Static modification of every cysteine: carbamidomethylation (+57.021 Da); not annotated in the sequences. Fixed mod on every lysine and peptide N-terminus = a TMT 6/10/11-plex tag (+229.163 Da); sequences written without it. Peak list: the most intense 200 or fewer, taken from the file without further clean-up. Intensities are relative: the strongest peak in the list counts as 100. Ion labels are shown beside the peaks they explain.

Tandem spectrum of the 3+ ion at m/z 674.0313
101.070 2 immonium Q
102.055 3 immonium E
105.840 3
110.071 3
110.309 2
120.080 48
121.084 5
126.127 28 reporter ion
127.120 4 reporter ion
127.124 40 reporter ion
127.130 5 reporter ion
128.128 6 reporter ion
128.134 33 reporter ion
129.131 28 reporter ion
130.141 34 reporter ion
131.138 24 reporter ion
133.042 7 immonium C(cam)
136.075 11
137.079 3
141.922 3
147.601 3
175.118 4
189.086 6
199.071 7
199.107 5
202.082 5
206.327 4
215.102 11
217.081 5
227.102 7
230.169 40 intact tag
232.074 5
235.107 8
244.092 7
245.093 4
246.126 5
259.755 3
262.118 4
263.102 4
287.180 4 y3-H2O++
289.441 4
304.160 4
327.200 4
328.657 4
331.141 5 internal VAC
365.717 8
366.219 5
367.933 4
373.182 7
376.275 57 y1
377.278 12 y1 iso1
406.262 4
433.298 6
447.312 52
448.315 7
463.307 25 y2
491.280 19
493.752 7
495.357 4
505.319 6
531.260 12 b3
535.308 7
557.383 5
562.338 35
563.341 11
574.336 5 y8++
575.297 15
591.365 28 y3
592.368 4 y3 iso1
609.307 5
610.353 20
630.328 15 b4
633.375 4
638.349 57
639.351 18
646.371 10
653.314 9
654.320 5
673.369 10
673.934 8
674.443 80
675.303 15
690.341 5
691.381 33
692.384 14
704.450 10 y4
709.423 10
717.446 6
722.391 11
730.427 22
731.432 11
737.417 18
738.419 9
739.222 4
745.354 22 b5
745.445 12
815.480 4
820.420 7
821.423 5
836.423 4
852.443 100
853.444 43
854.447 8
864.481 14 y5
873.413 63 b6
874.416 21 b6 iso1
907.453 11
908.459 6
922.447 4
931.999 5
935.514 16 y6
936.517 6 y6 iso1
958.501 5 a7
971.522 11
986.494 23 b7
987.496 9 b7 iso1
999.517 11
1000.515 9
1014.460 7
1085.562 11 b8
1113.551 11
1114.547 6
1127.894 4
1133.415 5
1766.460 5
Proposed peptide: GEDVDQLVACIQSK
Probability correct: 0.99
Calculated mass: 2019.0712 Da
Precursor mass error: +0.4 ppm
From protein: Pyridoxal-dependent decarboxylase domain-containing protein 1 (PDXDC1, A0ABI7Y0Y9)
Residues: 499-512
Neutral mass: 2019.072 Da

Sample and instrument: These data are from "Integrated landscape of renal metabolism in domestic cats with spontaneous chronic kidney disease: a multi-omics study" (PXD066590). The biological source of the sample is Felis catus. Conditions of this sample: material: kidney cortex. The digesting enzyme was trypsin. The instrument used was Orbitrap Fusion Lumos.